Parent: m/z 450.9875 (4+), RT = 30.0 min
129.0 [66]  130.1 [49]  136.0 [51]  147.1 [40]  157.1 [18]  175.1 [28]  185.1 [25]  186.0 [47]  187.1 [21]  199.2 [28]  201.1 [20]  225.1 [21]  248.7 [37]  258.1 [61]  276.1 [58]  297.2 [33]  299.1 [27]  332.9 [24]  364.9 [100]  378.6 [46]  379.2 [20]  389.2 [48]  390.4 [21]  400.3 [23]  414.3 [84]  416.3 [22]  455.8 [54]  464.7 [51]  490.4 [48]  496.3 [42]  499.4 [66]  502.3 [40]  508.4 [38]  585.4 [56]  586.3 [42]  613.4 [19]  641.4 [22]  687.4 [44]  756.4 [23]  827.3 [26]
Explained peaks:
147.1,y(1) +K
276.1,y(2) +E
389.2,y(3) +I
502.3,y(4) +L
687.4,y(6) +GQ
225.1,b(2) +SH
496.3,b(4) +RD
248.7,b(4)++
297.2,b(5)++ +P
756.4,b(6) +Y
378.6,b(6)++
827.3,b(7) +A
414.3,b(7)++
464.7,b(8)++ +T
508.4,b(9)++ +S
613.4,y(5)-NH3
641.4,b(12)-H2O++
136.0,Imm-Y
Assignment: SHRDPYATSVGQLIEK (confidence 99%)
Calculated monoisotopic mass: 1799.9166 Da; Mass error: +2.4 ppm; Bond coverage: 12 of 15; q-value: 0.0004; Species: Sus scrofa; Precursor neutral mass: 1799.921 Da; Order not shown by the fragments: S1-H2, R3-D4, G11-Q12

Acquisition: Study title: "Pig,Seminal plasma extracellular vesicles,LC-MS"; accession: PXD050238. Sample from Sus scrofa domesticus. Conditions of this sample: strain: Yorkshire; material: seminal plasma extracellular vesicles; extract: ultracentrifugation-isolated vesicles, urea lysis, FASP trypsin digest. Enzymatic digestion was performed using trypsin. Fragmentation was carried out by HCD, with Orbitrap Fusion as the instrument. Expect fragment mass errors of up to 0.5 m/z.